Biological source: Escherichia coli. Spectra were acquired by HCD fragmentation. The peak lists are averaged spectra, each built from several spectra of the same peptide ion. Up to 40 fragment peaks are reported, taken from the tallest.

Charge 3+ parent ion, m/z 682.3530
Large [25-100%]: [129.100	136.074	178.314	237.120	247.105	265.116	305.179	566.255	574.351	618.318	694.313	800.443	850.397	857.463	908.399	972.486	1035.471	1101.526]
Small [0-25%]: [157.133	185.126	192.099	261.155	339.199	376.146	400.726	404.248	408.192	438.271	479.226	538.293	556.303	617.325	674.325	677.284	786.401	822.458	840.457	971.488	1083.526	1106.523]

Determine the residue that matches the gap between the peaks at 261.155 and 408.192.
The step is 147.037; methionine (M) with oxidation has residue mass 147.035 and matches it.

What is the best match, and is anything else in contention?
{"LATAAGAVAGGVAGQGVQSAM(+15.99)NK": "confident"}

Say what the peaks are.
y1-H2O+ = 129.100, a2+ = 157.133, b2+ = 185.126, y2+ = 261.155, b4-H2O+ = 339.199, y3+ = 408.192, y4+ = 479.226, b7-H2O+ = 538.293, b7+ = 556.303, y5+ = 566.255, y6-NH3+ = 677.284, y6+ = 694.313, y8-CH4SO+ = 786.401, b11-H2O+ = 822.458, b11+ = 840.457, y8+ = 850.397, y10-CH4SO+ = 971.488, y10+ = 1035.471, y11+ = 1106.523

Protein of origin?
Outer membrane lipoprotein SlyB (slyB, P0A905), residues 86 to 108.

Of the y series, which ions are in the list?
y2, y3, y4, y5, y6, y8, y10 and y11.

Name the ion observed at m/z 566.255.
The ion observed at m/z 566.255 is y5+. It represents the last 5 residues (SAMNK), charge 1+.